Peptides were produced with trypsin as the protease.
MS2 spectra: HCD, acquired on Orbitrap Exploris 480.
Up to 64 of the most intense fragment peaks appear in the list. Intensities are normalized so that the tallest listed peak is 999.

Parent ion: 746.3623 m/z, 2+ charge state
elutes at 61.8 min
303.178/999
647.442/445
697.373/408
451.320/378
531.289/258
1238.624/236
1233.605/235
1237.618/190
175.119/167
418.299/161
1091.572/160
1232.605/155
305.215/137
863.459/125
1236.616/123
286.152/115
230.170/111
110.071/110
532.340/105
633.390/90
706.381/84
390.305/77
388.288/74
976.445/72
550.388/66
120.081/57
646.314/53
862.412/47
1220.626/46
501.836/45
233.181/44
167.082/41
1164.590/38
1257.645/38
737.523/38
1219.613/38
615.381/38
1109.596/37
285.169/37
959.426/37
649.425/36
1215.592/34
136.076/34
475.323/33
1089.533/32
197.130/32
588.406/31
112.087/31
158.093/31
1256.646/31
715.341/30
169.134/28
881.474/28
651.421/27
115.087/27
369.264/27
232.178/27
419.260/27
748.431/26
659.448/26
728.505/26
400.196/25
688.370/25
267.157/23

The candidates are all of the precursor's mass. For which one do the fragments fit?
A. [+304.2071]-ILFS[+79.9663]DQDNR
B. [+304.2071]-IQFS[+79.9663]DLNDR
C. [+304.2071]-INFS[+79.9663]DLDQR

C
The matched b and y ions number 2 for A, 2 for B and 6 for C.

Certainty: 0.99
Marked peaks:
112.09	imm. R-NH3
120.08	imm. F
158.09	y1-NH3
175.12	y1
285.17	y2-H2O
286.15	y2-NH3
303.18	y2
305.22	cleaved tag
390.31	a1
400.20	y3-H2O
418.30	b1
531.29	y4
532.34	b2
646.31	y5
651.42	a3
697.37	precursor-H3PO4^2
715.34	y6-H3PO4
748.43	b4-H3PO4
862.41	y7-H3PO4
863.46	b5-H3PO4
976.45	y8-H3PO4
1091.57	b7-H3PO4